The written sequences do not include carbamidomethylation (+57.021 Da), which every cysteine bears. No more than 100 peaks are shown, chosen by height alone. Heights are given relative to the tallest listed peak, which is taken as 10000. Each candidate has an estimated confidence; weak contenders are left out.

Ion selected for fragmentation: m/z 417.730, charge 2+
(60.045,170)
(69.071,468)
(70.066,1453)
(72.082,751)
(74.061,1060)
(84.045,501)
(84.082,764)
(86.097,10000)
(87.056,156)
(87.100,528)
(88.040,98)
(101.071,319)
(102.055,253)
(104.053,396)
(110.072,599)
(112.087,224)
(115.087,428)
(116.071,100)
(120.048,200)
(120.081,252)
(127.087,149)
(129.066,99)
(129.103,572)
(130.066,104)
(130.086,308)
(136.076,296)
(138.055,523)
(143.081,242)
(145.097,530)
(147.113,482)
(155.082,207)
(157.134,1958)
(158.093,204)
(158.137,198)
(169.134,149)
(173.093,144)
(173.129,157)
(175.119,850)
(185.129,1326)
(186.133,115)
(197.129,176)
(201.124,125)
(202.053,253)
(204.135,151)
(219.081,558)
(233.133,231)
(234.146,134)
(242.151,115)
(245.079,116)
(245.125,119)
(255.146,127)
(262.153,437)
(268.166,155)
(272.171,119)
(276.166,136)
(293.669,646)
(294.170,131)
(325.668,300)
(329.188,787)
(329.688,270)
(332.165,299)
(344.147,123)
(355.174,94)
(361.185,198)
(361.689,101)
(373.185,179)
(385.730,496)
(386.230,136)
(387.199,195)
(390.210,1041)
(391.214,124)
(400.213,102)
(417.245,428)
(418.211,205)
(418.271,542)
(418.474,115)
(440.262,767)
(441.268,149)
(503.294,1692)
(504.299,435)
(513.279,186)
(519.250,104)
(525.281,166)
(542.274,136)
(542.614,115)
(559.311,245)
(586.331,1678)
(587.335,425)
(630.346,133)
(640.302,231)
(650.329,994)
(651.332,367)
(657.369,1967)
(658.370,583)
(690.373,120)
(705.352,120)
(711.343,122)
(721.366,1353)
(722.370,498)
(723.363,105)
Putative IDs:
* IAM(ox)IQSR [secure, 99%]
Elemental formula: C34H63N11O11S; Theoretical neutral mass: 833.4429 Da; Matched intensity: 66%; Measured neutral mass: 833.445 Da; Order taken from the database: none
Assigned peaks: 86.097 [imm(L/I)], 657.369 [y6-CH4SO], 157.134 [a2], 503.294 [y4], 586.331 [y5-CH4SO], 721.366 [y6], 185.129 [b2], 390.210 [y3], 650.329 [y5], 175.119 [y1], 329.188 [y6-CH4SO++], 293.669 [y5-CH4SO++], 658.370 [y6-CH4SO M+1], 219.081 [int. AM(ox)], 87.100 [imm(L/I) M+1], 84.045 [imm(Q-NH3)], 722.370 [y6 M+1], 385.730 [parent-CH4SO++], 262.153 [y2], 504.299 [y4 M+1], 587.335 [y5-CH4SO M+1], 104.053 [imm(M)], 651.332 [y5 M+1], 101.071 [imm(Q)], 325.668 [y5++], 332.165 [b3], 329.688 [y6-CH4SO++ M+1], 112.087 [imm(R-NH3)], 158.093 [y1-NH3], 361.185 [y6++], 158.137 [a2 M+1], 373.185 [y3-NH3], 60.045 [imm(S)], 268.166 [b3-CH4SO], 386.230 [parent-CH4SO++ M+1], 294.170 [y5-CH4SO++ M+1], 391.214 [y3 M+1], 245.125 [y2-NH3], 186.133 [b2 M+1], 242.151 [int. IQ], 361.689 [y6++ M+1]

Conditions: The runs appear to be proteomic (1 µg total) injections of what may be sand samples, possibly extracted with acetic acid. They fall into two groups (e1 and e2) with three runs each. Proteins were digested with trypsin. Frag. method: HCD.